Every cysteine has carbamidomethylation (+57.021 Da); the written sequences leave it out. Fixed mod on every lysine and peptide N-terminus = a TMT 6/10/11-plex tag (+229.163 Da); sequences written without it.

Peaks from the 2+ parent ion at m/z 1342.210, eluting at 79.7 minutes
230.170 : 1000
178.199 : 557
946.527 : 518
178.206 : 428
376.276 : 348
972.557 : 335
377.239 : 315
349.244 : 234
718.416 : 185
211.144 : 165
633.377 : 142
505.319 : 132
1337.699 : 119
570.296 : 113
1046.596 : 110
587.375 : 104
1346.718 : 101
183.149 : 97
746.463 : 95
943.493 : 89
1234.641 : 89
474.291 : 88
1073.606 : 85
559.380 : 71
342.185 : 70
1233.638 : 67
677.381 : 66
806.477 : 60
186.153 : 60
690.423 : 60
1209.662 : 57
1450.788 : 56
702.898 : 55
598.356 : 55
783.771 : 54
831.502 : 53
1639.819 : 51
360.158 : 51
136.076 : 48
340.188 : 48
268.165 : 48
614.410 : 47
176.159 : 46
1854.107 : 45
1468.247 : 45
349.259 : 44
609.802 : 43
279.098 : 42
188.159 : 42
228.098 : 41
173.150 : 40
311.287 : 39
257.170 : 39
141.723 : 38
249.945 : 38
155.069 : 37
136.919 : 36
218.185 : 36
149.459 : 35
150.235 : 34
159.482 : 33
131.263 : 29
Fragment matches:
* 376.276 = y1 +K
* 505.319 = y2 +E
* 633.377 = y3 +Q
* 746.463 = y4 +L
* 972.557 = y6 +PE
* 1073.606 = y7 +T
* 1233.638 = y8 +C
* 1346.718 = y9 +L
* 377.239 = b1 +F
* 474.291 = b2 +P
* 587.375 = b3 +L
* 718.416 = b4 +M
* 831.502 = b5 +L
* 946.527 = b6 +D
* 1337.699 = b9 +VYE
* 1450.788 = b10 +L
* 349.244 = a1
* 559.380 = a3
* 690.423 = a4
* 183.149 = internal PL-CO
* 211.144 = internal PL
* 340.188 = internal PEL
* 342.185 = internal PLM
* 360.158 = internal MLD
* 570.296 = internal PLMLD
* 136.076 = Y immonium
* 230.170 = cleaved tag
* 1234.641 = y8 M+1
Suggested sequence: FPLMLDVYELCTPELQEK - 99%
Protein: Ubiquitin carboxyl-terminal hydrolase 14 (Usp14, Q9JMA1); Protein positions: 349-366; Species: Mus musculus

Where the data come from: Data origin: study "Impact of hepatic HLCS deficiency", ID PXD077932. The biological source of the sample is Mus musculus. Sample conditions: run type: fraction series; material: liver; genotype: Hlcs floxed; time: 24 h fasted; tmt mix: eGFP-injected control and iCre-injected Hlcs liver knockout; fraction: 11. The proteins were cleaved with trypsin. Recorded with HCD fragmentation (instrument: Orbitrap Fusion Lumos).